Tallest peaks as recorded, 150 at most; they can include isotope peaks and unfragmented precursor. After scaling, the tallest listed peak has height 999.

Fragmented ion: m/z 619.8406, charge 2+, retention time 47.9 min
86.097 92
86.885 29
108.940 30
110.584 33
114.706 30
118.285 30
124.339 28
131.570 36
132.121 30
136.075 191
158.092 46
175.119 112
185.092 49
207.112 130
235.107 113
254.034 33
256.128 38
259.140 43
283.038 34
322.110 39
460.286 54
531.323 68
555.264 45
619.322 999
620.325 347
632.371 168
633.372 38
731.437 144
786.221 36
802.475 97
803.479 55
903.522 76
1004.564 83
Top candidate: YATTAVTASVVR (99%)
Calculated mass: 1237.6667 Da | Explained intensity: 41% | Bonds covered: 8 of 11 | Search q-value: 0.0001 | Protein: Aspartyl aminopeptidase (DNPEP, A0A671YWU3) | Organism: Sparus aurata | Measured neutral mass: 1237.667 Da
Marked peaks: 136.075 = immonium Y, 158.092 = y1-NH3, 175.119 = y1, 207.112 = a2, 235.107 = b2, 460.286 = y4, 531.323 = y5, 632.371 = y6, 633.372 = y6 isotope, 731.437 = y7, 802.475 = y8, 803.479 = y8 isotope, 903.522 = y9, 1004.564 = y10

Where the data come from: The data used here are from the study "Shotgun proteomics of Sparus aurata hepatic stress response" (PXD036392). Sample from Sparus aurata. Conditions of this sample: material: liver; trial: net handling; time: 45 days. Proteins were cut into peptides with trypsin. The mass spectrometer used for acquisition was Q Exactive.